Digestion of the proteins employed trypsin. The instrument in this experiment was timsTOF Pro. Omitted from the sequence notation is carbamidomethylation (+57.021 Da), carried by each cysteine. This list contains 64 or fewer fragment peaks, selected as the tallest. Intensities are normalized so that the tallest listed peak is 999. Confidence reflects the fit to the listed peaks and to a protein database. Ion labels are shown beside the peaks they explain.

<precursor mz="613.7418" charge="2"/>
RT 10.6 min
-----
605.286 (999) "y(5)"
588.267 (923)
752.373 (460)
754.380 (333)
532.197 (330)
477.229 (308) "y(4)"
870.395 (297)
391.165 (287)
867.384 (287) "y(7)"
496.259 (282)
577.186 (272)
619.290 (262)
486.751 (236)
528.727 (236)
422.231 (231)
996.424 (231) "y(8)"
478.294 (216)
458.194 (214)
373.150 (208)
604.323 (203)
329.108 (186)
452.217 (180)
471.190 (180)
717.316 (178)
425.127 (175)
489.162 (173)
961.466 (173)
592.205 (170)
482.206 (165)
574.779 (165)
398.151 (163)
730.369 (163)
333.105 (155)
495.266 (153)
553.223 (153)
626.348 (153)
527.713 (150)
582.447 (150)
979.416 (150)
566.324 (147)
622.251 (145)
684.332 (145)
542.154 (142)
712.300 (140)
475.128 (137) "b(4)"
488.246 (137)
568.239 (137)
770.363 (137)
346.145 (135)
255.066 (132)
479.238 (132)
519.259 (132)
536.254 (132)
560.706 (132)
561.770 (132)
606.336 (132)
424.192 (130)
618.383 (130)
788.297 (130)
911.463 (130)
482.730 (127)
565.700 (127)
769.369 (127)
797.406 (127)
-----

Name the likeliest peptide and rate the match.
DDEDFQESNK
Confidence: 99%

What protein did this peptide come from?
Ceruloplasmin (EOD39_2292, A0A444U2S8, Acipenser ruthenus), residues 858 to 867 (other genes whose proteins hold it: 22).

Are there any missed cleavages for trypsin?
No, none.

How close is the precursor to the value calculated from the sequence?
The mass error is -3.6 ppm, as the calculated m/z is 613.7440.